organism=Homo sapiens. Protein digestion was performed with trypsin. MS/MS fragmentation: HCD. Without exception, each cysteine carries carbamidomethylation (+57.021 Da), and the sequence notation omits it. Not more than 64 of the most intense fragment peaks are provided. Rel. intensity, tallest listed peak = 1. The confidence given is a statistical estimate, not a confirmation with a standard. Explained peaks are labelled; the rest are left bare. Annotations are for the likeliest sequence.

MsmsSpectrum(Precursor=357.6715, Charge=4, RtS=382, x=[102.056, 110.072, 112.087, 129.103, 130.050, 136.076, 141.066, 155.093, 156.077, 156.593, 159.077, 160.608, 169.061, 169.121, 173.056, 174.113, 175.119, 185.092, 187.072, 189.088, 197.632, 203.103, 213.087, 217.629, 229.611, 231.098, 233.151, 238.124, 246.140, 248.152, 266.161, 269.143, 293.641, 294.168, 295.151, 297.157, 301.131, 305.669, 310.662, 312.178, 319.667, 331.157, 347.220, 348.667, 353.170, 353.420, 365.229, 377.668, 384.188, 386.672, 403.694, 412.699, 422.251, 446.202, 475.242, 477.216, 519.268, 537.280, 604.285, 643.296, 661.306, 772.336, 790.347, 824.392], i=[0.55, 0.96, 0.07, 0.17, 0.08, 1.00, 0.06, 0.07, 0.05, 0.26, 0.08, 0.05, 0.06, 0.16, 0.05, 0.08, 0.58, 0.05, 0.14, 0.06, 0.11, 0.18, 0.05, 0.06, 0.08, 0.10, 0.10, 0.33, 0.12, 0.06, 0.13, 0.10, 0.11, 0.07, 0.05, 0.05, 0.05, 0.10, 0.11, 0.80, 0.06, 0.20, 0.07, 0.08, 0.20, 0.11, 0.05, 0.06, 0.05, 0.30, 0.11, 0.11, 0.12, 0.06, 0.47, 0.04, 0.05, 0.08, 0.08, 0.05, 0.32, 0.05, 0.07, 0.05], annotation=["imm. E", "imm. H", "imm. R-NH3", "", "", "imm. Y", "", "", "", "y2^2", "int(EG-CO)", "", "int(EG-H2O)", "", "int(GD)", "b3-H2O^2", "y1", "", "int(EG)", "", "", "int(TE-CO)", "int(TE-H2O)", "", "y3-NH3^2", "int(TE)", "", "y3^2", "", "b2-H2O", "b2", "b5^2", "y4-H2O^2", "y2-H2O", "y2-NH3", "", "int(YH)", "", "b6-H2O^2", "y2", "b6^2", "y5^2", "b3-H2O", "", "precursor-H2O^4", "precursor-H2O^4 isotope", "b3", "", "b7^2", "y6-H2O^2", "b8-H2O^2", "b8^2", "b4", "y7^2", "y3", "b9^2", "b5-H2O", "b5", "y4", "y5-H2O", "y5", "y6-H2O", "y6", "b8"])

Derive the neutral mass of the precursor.
Result 1426.657 Da; calc: (m/z − 1.00728) × 4.

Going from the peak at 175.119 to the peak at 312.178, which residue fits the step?
Observed 137.059, residue mass 137.059, matched to histidine (H).

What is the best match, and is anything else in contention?
HKVGDTEGEYHR, near certain